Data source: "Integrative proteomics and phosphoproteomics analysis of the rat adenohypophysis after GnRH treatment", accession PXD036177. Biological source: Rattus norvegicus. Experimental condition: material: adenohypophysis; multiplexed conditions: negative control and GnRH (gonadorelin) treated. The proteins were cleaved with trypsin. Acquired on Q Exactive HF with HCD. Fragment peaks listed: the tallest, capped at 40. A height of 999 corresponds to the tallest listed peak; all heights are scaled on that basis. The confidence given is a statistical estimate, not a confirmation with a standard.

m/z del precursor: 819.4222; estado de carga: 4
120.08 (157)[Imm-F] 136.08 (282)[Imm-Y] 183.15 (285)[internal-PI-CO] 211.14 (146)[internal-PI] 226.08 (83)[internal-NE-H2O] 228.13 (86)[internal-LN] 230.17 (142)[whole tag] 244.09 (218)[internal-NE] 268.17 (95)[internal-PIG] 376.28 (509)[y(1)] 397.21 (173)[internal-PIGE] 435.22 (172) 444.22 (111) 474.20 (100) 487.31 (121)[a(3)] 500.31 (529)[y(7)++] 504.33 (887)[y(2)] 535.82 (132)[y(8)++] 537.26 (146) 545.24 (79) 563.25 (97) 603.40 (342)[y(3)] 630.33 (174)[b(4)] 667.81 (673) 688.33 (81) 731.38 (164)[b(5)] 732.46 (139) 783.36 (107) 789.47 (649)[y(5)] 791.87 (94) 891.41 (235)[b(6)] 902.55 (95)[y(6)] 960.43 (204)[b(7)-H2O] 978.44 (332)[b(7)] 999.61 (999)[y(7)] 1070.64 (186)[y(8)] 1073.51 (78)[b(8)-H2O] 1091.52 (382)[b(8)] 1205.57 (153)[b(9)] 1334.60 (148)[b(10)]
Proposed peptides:
#1 [TMT6plex]-VEGDTC[Carbamidomethyl]SLNEFTITGSTYAPIGEVQK[TMT6plex]	99%
Molecular formula: C137[13C]8H230N32[15N]2O49S; Mass error: +3.5 ppm; Explained intensity: 82%; Bond coverage: 14 of 25; Measured neutral mass: 3273.660 Da; Residues whose order the peaks leave open: V1-D4, F11-Y18, G22-E23